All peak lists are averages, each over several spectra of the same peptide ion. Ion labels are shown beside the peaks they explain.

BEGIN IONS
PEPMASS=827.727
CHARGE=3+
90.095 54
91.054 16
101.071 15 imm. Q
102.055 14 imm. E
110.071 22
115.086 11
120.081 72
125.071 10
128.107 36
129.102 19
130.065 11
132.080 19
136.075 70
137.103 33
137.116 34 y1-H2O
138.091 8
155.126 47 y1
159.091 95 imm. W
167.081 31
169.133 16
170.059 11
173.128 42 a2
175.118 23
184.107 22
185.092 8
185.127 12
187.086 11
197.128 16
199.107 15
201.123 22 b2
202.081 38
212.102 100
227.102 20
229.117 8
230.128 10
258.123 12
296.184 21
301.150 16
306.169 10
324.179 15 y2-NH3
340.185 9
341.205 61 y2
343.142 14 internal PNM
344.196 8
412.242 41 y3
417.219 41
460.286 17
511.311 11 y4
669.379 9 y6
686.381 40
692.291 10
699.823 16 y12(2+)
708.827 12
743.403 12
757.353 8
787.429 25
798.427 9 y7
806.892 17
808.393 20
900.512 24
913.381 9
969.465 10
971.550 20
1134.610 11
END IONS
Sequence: VTPNMSTWR[Label:13C(6)15N(4)]PC[Carboxymethyl]DQVESAVAWK[Label:13C(6)15N(2)]
How sure: probable, 90%
Modifications: a heavy SILAC label on R9, carboxymethylation on C11 and a heavy SILAC label on K21 | Formula: C95[13C]12H163N23[15N]6O34S2 | Calculated monoisotopic mass: 2480.1583 Da | Matched intensity: 29% | Order not fixed by the main ion series: V1-T2, P3-R9, P10-V14, S16-A17

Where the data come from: The sample analysed here came from Escherichia coli. Fragment ions were generated by HCD.